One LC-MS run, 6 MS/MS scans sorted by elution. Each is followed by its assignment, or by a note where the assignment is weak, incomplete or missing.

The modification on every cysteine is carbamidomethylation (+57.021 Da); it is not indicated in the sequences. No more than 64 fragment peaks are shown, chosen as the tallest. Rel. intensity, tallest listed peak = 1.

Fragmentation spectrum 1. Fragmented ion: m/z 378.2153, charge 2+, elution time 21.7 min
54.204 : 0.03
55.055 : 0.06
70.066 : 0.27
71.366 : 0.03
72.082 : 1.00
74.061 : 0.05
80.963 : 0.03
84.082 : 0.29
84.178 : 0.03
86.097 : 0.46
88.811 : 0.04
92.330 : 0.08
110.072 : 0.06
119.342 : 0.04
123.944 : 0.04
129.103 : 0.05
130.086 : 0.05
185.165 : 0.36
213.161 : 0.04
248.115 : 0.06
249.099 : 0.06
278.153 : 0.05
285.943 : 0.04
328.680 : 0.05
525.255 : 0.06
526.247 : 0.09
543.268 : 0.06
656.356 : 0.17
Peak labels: no ion series assigned
First choice: none found

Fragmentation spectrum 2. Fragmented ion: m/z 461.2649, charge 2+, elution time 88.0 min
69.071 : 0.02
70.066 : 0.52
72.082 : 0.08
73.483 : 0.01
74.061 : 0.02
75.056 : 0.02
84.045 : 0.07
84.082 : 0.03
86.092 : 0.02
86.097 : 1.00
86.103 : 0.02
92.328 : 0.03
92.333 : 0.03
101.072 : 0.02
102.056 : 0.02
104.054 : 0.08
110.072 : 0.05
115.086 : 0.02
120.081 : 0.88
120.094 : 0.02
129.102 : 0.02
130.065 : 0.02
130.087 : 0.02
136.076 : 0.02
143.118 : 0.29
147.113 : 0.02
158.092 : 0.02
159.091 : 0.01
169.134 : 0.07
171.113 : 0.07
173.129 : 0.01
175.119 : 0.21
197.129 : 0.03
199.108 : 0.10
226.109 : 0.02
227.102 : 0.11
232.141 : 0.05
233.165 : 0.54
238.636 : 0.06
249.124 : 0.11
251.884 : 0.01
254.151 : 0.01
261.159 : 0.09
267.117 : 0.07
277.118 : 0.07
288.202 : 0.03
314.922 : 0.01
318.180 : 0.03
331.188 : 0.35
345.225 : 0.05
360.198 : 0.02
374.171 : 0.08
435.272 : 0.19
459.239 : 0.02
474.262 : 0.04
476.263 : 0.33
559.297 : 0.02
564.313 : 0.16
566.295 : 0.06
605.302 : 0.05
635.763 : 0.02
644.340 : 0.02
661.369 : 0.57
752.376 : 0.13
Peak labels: y1 (175.119) | y2 (288.202) | y3 (435.272) | y4 (564.313) | y5 (661.369) | y5++ (331.188) | b2 (261.159) | y1-NH3 (158.092) | y5-NH3 (644.340) | a2 (233.165) | internal PE-CO (199.108) | internal PE (227.102) | internal EF-CO (249.124) | internal EF (277.118) | internal PEF (374.171) | Imm-P (70.066) | Imm-E-H2O (84.045) | Imm-L/I (86.097) | Imm-E (102.056) | Imm-F (120.081)
First choice: FIPEFIR, more likely than not, 80%

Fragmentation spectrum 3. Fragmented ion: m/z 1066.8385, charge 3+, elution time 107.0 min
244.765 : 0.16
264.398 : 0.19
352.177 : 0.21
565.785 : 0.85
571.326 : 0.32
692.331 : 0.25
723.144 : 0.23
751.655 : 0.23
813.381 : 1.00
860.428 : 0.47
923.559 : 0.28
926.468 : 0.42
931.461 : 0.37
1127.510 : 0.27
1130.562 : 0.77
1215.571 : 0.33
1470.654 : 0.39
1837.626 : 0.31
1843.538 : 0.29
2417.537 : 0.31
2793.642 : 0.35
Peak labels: no ion series assigned
First choice: unidentified

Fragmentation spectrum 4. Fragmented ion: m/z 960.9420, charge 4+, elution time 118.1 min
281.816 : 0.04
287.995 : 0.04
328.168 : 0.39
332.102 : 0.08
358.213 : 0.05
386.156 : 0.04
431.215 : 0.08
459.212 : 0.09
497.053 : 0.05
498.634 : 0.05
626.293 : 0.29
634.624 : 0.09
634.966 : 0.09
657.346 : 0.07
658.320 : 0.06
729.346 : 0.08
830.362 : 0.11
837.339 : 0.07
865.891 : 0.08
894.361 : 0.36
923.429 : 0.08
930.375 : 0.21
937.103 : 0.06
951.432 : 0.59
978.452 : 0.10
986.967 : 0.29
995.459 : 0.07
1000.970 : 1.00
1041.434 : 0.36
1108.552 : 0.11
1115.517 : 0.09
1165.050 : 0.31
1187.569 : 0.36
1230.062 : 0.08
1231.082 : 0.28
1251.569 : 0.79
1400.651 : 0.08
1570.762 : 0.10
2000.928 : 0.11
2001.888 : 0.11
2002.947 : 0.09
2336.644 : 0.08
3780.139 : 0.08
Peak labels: y7 (837.339) | y8 (894.361) | y9 (1041.434) | y11 (1251.569) | y11++ (626.293) | b6 (657.346) | b10 (995.459) | b11 (1108.552) | b13 (1400.651) | b14++ (729.346) | b15 (1570.762) | b16++ (865.891) | b18++ (951.432) | b18+++ (634.624) | b19 (2000.928) | b19++ (1000.970) | b23++ (1230.062) | y8-CH4SO (830.362) | y11-CH4SO (1187.569) | internal VPM (328.168) | internal CNG (332.102) | internal PLF (358.213) | internal PMVM (459.212) | internal PLFGDQ (658.320)
First choice: AFITHSGSHGIYEGICNGVPMVMMPLFGDQM[Oxidation]DNAK, highly likely, 90%
PTMs: oxidation on M31 | Error: +3.9 ppm

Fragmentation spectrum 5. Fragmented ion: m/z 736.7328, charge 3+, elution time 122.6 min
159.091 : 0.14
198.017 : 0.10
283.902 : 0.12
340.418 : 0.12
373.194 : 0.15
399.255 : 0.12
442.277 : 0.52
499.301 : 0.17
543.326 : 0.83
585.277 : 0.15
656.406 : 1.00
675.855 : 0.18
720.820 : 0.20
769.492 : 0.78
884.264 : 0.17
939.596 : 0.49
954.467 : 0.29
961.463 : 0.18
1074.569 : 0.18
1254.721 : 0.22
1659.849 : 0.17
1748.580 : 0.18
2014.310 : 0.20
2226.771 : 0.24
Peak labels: y4 (442.277) | y5 (543.326) | y6 (656.406) | y7 (769.492) | y9 (939.596) | y12 (1254.721) | b8 (954.467)
First choice: QQLPDCIVGEEGLILTPLGR, highly likely, 90%
PTMs: only the fixed ones | Error: +6.6 ppm | Organism: Mus musculus

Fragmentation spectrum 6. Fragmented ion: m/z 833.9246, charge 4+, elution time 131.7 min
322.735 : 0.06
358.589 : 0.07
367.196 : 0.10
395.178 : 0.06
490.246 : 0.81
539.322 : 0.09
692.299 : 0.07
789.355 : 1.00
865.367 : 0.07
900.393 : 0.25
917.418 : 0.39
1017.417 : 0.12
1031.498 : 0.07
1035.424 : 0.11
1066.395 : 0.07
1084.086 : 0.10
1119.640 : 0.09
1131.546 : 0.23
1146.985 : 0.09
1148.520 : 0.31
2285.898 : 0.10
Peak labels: y4 (490.246) | y6 (692.299) | y7 (789.355) | y7++ (395.178) | y8 (917.418) | y10 (1131.546) | y21++ (1084.086) | b7 (865.367) | y8-NH3 (900.393) | b9-H2O (1035.424) | b10-H2O (1148.520) | internal PAGSLL (539.322)
First choice: LDQESYETSIPVSTPAGSLLLTIQPSDPMSR, about even, 60%

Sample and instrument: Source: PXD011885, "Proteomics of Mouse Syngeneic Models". Species: Mus musculus. The sample: strain: RENCA; tumor type: renal cancer; extract: membrane-enriched fraction. Digestion: trypsin. Mass spectrometer Q Exactive, fragmentation HCD.